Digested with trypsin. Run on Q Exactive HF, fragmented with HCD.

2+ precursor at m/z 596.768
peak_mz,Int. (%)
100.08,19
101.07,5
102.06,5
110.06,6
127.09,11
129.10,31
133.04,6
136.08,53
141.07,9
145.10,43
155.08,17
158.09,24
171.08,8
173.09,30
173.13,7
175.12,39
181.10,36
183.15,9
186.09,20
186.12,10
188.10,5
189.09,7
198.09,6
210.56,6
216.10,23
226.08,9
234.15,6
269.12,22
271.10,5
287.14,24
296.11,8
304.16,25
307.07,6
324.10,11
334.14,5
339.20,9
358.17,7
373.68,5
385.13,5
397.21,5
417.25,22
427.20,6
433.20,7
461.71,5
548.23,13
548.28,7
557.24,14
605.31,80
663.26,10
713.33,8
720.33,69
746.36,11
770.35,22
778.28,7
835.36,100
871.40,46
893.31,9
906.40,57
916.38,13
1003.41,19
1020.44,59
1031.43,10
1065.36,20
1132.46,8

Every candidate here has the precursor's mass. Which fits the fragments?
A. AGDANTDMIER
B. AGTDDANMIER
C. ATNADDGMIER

Selected: C, ATNADDGMIER. In terms of matched b and y ions, the counts are 4 for A, 4 for B and 12 for C.

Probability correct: 0.99
Marked peaks:
175.12 → y1
304.16 → y2
417.25 → y3
548.28 → y4
605.31 → y5
720.33 → y6
835.36 → y7
906.40 → y8
1020.44 → y9
173.09 → b2
287.14 → b3
358.17 → b4
158.09 → y1-NH3
1003.41 → y9-NH3
155.08 → b2-H2O
269.12 → b3-H2O
145.10 → a2
186.09 → internal NA
188.10 → internal TN-CO
198.09 → internal TN-H2O
216.10 → internal TN
102.06 → Imm-E